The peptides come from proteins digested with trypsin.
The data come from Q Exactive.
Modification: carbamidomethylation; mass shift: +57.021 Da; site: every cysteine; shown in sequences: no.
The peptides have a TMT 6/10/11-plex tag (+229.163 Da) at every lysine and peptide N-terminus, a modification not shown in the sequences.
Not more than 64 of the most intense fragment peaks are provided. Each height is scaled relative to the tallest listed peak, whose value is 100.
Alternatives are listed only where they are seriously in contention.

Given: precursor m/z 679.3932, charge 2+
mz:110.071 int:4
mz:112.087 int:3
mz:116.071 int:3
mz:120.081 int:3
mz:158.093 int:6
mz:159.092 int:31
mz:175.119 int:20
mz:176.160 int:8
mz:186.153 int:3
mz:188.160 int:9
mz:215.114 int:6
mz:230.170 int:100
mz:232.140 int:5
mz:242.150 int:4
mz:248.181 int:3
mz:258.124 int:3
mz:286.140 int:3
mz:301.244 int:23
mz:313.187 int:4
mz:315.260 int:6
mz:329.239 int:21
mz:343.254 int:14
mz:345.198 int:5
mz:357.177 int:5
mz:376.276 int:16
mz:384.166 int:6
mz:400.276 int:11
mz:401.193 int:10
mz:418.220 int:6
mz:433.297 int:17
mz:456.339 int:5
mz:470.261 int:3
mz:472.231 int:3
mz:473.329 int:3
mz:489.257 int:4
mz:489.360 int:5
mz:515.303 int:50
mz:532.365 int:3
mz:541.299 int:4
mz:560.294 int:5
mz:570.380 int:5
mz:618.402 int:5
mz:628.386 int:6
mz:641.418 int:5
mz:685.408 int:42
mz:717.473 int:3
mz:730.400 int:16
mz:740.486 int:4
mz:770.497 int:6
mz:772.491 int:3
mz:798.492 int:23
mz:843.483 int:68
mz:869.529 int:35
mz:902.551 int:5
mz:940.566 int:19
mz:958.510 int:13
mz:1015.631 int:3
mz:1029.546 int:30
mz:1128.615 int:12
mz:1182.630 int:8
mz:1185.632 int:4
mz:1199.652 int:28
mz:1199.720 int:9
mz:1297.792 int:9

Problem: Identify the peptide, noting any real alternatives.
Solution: VADIGLAAWGR
Conf.: confident
Alternatives: n/a

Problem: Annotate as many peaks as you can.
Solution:
| m/z | ion |
|---|---|
| 112.09 | immonium R-NH3 |
| 158.09 | y1-NH3 |
| 159.09 | immonium W |
| 175.12 | y1 |
| 215.11 | y2-NH3 |
| 230.17 | intact tag |
| 232.14 | y2 |
| 242.15 | internal-GLA |
| 258.12 | internal-AW |
| 286.14 | internal-DIG |
| 301.24 | a1 |
| 313.19 | internal-GLAA |
| 329.24 | b1 |
| 357.18 | internal-ADIG |
| 400.28 | b2 |
| 401.19 | y3-NH3 |
| 418.22 | y3 |
| 472.23 | y4-NH3 |
| 489.26 | y4 |
| 515.30 | b3 |
| 560.29 | y5 |
| 628.39 | b4 |
| 685.41 | b5 |
| 730.40 | y7 |
| 770.50 | a6 |
| 798.49 | b6 |
| 843.48 | y8 |
| 869.53 | b7 |
| 940.57 | b8 |
| 958.51 | y9 |
| 1029.55 | y10 |

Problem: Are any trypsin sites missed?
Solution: No missed cleavages.

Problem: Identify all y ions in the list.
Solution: y1, y2, y3, y4, y5, y7, y8, y9 and y10.

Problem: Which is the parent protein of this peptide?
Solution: Adenosylhomocysteinase (AHCY, P23526), residues 9 to 19.